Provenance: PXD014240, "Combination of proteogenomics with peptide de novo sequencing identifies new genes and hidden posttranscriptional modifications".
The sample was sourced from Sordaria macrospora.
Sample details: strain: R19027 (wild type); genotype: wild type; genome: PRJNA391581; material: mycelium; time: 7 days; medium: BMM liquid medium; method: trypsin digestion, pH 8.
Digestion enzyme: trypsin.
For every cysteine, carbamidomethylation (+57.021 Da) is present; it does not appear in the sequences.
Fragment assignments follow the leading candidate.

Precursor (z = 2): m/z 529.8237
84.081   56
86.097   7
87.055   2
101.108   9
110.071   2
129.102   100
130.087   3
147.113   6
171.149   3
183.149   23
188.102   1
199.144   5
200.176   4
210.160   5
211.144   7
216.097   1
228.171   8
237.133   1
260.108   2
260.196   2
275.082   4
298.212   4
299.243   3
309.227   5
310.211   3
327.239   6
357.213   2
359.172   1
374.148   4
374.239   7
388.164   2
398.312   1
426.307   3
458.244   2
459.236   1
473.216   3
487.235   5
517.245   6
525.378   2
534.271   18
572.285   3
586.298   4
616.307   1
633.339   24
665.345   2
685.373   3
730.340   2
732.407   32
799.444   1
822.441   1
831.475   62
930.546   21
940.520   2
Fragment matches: 147.113 = y1 | 260.196 = y2 | 374.239 = y3 | 534.271 = y4 | 633.339 = y5 | 732.407 = y6 | 831.475 = y7 | 930.546 = y8 | 228.171 = b2 | 327.239 = b3 | 426.307 = b4 | 525.378 = b5 | 799.444 = b7 | 129.102 = y1-H2O | 130.087 = y1-NH3 | 357.213 = y3-NH3 | 517.245 = y4-NH3 | 616.307 = y5-NH3 | 210.160 = b2-H2O | 211.144 = b2-NH3 | 309.227 = b3-H2O | 310.211 = b3-NH3 | 101.108 = a1 | 200.176 = a2 | 299.243 = a3 | 398.312 = a4 | 171.149 = int. VV-CO | 199.144 = int. VV | 260.108 = int. VC | 275.082 = int. CN | 298.212 = int. VVV | 359.172 = int. VVC | 374.148 = int. VCN | 388.164 = int. CNL | 458.244 = int. VVVC | 473.216 = int. VVCN | 487.235 = int. VCNL | 84.081 = Imm-K-NH3 | 86.097 = Imm-L/I | 87.055 = Imm-N
Peptide: KVVVVCNLK, secure, 99%
Mods: only the fixed ones | Theoretical neutral mass: 1057.6318 Da | Precursor mass error: +1.0 ppm | Explained intensity: 91% | Backbone bonds with an ion: 8 of 8 | From protein: tRNA-binding domain-containing protein (SMACR_01042, A0A8S8ZTN3) | Location: 285-293 | Organism: Sordaria macrospora | Precursor neutral mass: 1057.633 Da